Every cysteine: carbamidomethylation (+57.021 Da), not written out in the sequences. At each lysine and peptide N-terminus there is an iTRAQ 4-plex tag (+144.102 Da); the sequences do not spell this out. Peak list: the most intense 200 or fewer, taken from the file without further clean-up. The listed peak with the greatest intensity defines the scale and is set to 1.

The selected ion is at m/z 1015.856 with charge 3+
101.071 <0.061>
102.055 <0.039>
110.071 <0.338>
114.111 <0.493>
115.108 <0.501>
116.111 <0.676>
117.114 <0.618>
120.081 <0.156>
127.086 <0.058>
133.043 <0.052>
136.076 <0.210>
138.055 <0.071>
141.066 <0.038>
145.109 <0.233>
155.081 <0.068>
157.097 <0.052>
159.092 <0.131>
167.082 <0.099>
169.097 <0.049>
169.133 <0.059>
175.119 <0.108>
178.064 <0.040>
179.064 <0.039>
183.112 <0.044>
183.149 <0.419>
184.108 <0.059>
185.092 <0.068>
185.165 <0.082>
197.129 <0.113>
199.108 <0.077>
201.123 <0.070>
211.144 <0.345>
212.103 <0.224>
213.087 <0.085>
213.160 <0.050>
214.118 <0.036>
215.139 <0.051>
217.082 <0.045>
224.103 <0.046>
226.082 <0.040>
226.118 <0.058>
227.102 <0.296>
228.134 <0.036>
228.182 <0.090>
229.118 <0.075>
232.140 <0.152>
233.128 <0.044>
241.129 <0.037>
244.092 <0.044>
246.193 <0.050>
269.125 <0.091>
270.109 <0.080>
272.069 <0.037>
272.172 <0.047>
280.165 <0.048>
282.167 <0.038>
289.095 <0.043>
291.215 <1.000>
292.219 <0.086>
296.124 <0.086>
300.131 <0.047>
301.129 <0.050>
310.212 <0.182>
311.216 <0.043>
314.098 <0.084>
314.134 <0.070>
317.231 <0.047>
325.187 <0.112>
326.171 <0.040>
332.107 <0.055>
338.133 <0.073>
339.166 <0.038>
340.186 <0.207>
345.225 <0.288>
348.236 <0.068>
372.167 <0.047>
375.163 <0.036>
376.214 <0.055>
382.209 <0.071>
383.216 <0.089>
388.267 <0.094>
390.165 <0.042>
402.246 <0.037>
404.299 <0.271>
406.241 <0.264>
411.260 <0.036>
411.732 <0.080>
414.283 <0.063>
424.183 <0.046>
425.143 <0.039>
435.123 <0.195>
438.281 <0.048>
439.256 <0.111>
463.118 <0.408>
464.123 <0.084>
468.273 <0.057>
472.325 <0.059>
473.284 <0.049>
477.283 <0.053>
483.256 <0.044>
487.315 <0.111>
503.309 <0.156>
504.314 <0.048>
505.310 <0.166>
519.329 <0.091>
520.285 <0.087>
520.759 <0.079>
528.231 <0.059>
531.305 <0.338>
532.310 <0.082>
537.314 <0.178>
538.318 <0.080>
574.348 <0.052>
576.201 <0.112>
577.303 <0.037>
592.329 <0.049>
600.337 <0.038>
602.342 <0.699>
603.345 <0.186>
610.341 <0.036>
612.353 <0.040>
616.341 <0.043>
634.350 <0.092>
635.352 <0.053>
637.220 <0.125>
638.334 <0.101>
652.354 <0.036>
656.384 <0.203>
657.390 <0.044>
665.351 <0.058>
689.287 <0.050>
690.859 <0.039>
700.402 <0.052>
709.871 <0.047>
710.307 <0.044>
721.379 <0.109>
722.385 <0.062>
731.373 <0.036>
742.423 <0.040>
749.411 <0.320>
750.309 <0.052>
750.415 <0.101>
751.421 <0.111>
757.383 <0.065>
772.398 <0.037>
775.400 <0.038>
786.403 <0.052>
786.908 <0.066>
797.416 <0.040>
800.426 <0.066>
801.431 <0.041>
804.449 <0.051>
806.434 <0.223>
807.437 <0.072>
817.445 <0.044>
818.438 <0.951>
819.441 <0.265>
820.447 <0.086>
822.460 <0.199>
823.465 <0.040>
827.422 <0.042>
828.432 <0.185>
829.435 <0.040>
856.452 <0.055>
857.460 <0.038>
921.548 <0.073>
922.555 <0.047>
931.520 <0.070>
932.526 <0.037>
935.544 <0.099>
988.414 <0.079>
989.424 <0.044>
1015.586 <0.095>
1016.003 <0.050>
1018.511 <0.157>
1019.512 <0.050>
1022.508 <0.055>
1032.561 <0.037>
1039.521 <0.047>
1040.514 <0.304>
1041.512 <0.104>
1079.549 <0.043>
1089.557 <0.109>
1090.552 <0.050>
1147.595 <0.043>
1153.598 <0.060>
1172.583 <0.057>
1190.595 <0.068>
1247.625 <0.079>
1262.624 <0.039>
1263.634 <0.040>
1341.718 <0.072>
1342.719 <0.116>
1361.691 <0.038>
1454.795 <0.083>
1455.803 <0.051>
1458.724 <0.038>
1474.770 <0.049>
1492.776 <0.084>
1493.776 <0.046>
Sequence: SIWAFGPDATGPNILVDDTLPSEVDK
Match confidence: 99%
Calculated mass: 3044.5586 Da
Share of listed intensity explained: 48%
Precursor neutral mass: 3044.546 Da
Residues the ladder does not order: P7-D8, P12-N13
Peak assignments: 291.22 y1; 818.44 y6; 602.34 b4; 116.11 reporter ion; 117.11 reporter ion; 115.11 reporter ion; 114.11 reporter ion; 531.31 b3; 749.41 b5; 345.23 b2; 819.44 y6 isotope; 406.24 y2; 145.11 intact tag; 806.43 b6; 603.35 b4 isotope; 505.31 y3; 1018.51 b8; 120.08 imm. F; 503.31 a3; 232.14 b1; 159.09 imm. W; 325.19 PNI internal; 721.38 y5; 1089.56 b9; 750.42 b5 isotope; 634.35 y4; 269.13 GPN internal; 292.22 y1 isotope; 296.12 PSE-H2O internal; 820.45 y6 2nd isotope; 314.10 DDT-H2O internal; 532.31 b3 isotope; 270.11 GPD internal; 1247.63 b11; 807.44 b6 isotope; 382.21 GPNI internal; 314.13 PSE internal; 931.52 y7; 1190.60 b10; 800.43 y6-H2O; 722.39 y5 isotope; 528.23 PSEVD internal; 1172.58 b10-H2O; 332.11 DDT internal; 635.35 y4 isotope; 574.35 a4; 1019.51 b8 isotope; 1090.55 b9 isotope; 1474.77 y12; 504.31 a3 isotope; 317.23 a2; 1147.60 y9; 616.34 y4-H2O; 801.43 y6-H2O isotope; 1263.63 y10 isotope; 1262.62 y10; 102.06 imm. E; 1361.69 y11; 1458.72 b13; 1032.56 y8; 932.53 y7 isotope

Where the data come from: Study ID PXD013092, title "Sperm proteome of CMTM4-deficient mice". Organism of origin: Mus musculus. Conditions of this sample: material: sperm; itraq mix: Cmtm4 knockout and wild type. Digested with trypsin. Mass spectrometer used: Q Exactive.